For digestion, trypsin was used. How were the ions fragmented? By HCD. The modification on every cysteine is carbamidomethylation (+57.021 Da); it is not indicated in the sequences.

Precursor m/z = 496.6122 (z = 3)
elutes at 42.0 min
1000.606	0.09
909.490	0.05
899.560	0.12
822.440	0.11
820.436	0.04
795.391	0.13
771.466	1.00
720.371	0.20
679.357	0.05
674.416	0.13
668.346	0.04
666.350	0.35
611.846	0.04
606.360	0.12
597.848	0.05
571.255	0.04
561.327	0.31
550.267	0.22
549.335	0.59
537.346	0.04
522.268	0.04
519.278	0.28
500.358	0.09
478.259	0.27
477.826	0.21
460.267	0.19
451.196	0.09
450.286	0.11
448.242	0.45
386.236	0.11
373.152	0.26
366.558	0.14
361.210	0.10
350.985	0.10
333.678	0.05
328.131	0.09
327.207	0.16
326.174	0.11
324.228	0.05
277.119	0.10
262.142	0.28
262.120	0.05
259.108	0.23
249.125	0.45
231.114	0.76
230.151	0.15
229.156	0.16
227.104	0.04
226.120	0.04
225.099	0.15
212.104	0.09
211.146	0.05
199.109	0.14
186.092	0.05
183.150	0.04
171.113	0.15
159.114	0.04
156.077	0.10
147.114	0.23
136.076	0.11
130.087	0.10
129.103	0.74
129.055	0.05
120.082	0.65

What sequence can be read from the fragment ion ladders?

The precursor's neutral mass is 1486.815 Da, given m/z 496.6122 and charge 3+.

With water plus a proton (19.018) as the starting point, the y ladder from the C-terminus reads:
y1 147.114: +128.096 = K
y2 262.142: +115.028 = perhaps D
y3 361.210: +99.068 = V
y4 448.242: +87.032 = S
y5 561.327: +113.085 = L/I
y6 674.416: +113.089 = L/I
y7 771.466: +97.050 = P
y8 899.560: +128.094 = K
y9 1000.606: +101.046 = T
Difference between MH+ and the last y ion: 487.22 = a gap, not read here

Putting the steps together: {487.22}TKPLLSV{115.028}K. This is not a full sequence. Any L could be I.

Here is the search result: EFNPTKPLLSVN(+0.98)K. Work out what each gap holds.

Gap 487.22 -> EFNP (487.207)
Gap 115.028 -> N(+0.98) (115.027)
Calculated mass 1486.803 Da; observed 1486.815 Da.

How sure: 0.99
Annotated peaks: {"120.082": "imm(F)", "129.103": "y1-H2O", "130.087": "y1-NH3", "147.114": "y1", "171.113": "PT-CO internal", "183.150": "PL-CO internal", "199.109": "PT internal", "211.146": "PL internal", "212.104": "NP internal", "230.151": "TK internal", "249.125": "a2", "259.108": "b2-H2O", "262.120": "FN internal", "262.142": "y2", "277.119": "b2", "324.228": "PLL internal", "327.207": "PTK internal", "361.210": "y3", "366.558": "y10+++", "373.152": "b3-H2O", "386.236": "y7++", "448.242": "y4", "450.286": "y8++", "537.346": "PTKPL internal", "549.335": "y10++", "561.327": "y5", "571.255": "b5-H2O", "597.848": "y11-NH3++", "606.360": "y11++", "674.416": "y6", "771.466": "y7", "899.560": "y8", "909.490": "b8-H2O", "1000.606": "y9"}